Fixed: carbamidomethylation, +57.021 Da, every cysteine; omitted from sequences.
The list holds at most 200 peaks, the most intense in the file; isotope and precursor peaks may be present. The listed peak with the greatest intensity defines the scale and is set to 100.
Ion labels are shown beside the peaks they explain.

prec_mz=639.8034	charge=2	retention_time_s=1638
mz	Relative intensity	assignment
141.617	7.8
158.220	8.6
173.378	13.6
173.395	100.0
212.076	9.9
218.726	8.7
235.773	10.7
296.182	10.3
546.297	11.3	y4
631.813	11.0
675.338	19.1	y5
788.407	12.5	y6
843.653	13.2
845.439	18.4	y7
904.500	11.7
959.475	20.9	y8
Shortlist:
1. TAM[Oxidation]NGIEEELR (99%)
Modifications: oxidation on M3
Formula: C51H87N15O21S
Calculated mass: 1277.5922 Da
Intensity explained: 29%
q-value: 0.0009
Protein match: UvrABC system protein B (uvrB2, A0A0D8FUI3)
Residues: 256-266

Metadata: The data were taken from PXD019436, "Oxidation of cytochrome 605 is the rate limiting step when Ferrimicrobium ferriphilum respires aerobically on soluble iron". The sample was prepared from Ferrimicrobium acidiphilum DSM 19497. The peptides come from proteins digested with trypsin. These are HCD spectra acquired on Orbitrap Fusion.